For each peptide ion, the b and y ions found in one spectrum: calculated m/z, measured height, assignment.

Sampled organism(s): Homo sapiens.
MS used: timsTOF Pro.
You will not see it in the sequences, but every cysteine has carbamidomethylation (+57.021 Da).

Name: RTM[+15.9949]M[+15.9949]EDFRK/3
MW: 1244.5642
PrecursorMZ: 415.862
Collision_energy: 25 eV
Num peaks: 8
258.156 678 b2
303.214 387 y2
347.680 404 y5++
405.191 315 b3
450.282 999 y3
565.309 291 y4
694.352 208 y5
841.387 238 y6

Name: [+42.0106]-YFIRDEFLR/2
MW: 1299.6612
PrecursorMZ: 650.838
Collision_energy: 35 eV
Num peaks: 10
353.150 500 b2
435.271 547 y3
466.234 999 b3
564.314 404 y4
622.335 309 b4
679.341 452 y5
737.362 571 b5
866.404 619 b6
1013.473 476 b7
1126.557 178 b8

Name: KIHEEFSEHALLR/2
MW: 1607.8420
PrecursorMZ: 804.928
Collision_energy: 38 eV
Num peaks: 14
242.186 909 b2
379.245 640 b3
401.287 606 y3
508.288 629 b4
609.383 292 y5
637.330 999 b5
784.399 270 b6
825.458 404 y7
972.526 303 y8
1000.473 292 b8
1101.569 236 y9
1230.611 281 y10
1367.670 438 y11
1434.738 292 b12

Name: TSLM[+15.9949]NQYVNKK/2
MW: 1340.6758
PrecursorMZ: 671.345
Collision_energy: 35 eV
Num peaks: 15
275.208 242 y2
302.171 435 b3
389.251 575 y3
449.206 360 b4
488.319 655 y4
563.249 311 b5
651.382 408 y5
691.308 54 b6
779.441 601 y6
854.371 311 b7
893.484 999 y7
953.440 478 b8
1040.519 370 y8
1067.483 242 b9
1153.603 54 y9

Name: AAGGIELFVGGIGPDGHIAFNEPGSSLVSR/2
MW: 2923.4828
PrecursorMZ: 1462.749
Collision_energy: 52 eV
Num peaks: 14
499.251 688 b6
612.335 999 b7
759.404 788 b8
802.442 533 y8
858.472 244 b9
931.484 355 y9
972.515 300 b11
1045.527 122 y10
1085.599 533 b12
1263.633 522 y12
1354.700 566 b15
1376.717 111 y13
1411.722 411 b16
1570.797 255 y15

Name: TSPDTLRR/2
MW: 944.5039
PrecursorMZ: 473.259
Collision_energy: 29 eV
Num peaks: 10
286.140 490 b3
331.220 754 y2
401.167 529 b4
444.304 842 y3
545.352 676 y4
615.298 98 b6
660.379 490 y5
757.432 999 y6
771.400 411 b7
844.464 568 y7

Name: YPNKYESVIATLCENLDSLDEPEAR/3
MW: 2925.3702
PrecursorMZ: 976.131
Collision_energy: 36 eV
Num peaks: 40
246.156 306 y2
472.251 902 y4
491.237 97 b8++
547.779 611 b9++
583.298 179 b10++
601.294 410 y5
629.799 440 y11++
633.822 626 b11++
666.325 343 b5
690.364 656 b12++
694.320 731 y12++
716.321 805 y6
770.379 157 b13++
774.336 97 y13++
795.367 82 b6
829.405 462 y7
830.878 373 y14++
834.901 626 b14++
881.402 544 y15++
882.399 82 b7
891.922 999 b15++
916.437 194 y8
916.920 507 y16++
948.464 306 b16++
973.462 462 y17++
981.468 209 b8
1005.977 515 b17++
1022.996 194 y18++
1031.464 492 y9
1049.494 388 b18++
1094.552 216 b9
1106.036 380 b19++
1144.548 462 y10
1163.549 492 b20++
1165.589 194 b10
1228.070 343 b21++
1276.597 320 b22++
1341.118 581 b23++
1387.634 306 y12
1547.664 186 y13